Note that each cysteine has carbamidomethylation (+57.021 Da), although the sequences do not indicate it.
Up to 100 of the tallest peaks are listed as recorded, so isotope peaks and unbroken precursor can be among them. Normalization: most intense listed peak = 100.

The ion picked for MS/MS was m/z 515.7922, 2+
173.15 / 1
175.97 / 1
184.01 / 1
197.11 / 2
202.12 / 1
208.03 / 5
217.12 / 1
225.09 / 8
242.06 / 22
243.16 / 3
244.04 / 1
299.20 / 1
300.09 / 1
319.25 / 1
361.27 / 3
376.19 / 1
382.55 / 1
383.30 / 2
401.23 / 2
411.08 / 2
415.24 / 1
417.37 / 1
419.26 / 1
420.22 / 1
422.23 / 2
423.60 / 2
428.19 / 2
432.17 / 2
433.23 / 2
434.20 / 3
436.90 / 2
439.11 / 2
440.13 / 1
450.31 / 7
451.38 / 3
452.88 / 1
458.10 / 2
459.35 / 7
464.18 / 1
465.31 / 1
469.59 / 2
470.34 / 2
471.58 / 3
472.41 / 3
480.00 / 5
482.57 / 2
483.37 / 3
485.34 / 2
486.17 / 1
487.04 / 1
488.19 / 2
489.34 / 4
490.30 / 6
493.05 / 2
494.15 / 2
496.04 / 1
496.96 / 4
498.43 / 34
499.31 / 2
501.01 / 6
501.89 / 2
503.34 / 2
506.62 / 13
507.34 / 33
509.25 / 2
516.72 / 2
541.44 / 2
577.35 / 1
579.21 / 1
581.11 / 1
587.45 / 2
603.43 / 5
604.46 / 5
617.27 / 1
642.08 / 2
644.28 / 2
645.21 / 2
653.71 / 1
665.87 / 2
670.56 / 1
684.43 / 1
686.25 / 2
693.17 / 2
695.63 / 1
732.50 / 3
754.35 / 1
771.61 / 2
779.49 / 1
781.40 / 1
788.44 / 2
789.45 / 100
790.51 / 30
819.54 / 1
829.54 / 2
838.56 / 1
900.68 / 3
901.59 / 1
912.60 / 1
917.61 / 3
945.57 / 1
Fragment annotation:
y7	789.45
y7 M+1	790.51
b2	242.06
prec-H2O 2+	506.62
b2-NH3	225.09
y8 2+	459.35
y4	490.30
y5	603.43
y6	732.50
y3	361.27
y8	917.61
Proposed sequence: LQGEIETLK
Confidence: 99%
Mods: none
Chemical formula: C45H79N11O16
Calculated monoisotopic mass: 1029.5706 Da
Cleavages seen: 6 of 8
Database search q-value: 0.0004
Precursor neutral mass: 1029.570 Da

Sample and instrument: Species: Canis lupus familiaris. Conditions of this sample: treatment: GST-galectin 8 pull-down; extract: apical biotinylation and two-step affinity purification. Protease for the digest: trypsin. These are CID spectra acquired on LTQ Orbitrap Elite. Fragment masses are of low resolution, good to about 0.5 m/z.